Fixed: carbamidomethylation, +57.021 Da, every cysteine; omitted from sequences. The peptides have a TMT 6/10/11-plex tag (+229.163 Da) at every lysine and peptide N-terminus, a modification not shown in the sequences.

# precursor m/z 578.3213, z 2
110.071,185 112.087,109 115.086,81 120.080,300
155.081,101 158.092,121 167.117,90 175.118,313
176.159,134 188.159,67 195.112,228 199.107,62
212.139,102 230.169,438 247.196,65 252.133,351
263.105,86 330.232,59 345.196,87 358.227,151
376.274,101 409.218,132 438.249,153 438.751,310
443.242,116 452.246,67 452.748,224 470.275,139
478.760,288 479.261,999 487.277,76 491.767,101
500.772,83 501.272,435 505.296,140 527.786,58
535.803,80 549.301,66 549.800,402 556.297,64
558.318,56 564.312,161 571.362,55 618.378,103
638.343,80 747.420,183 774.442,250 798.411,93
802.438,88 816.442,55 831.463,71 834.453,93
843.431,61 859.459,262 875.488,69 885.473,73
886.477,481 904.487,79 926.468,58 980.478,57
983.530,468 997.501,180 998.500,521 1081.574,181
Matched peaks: 175.118 is y1; 409.218 is y3; 798.411 is y6; 358.227 is b1; 505.296 is b2; 618.378 is b3; 747.420 is b4; 834.453 is b5; 158.092 is y1-NH3; 816.442 is b5-H2O; 330.232 is a1; 112.087 is imm(R-NH3); 120.080 is imm(F); 230.169 is intact tag
Best hit: QFLESFR
Estimated probability: 99%
Other contenders: -
Error: -0.6 ppm
Intensity explained: 21%
Backbone bonds with an ion: 6 of 6
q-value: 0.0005
Measured neutral mass: 1154.628 Da

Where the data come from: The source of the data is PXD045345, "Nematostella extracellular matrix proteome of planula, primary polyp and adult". The sample under study is from Nematostella vectensis. Sample details: material: decellularized mesoglea (extracellular matrix). The peptides come from proteins digested with trypsin. Measured on Q Exactive.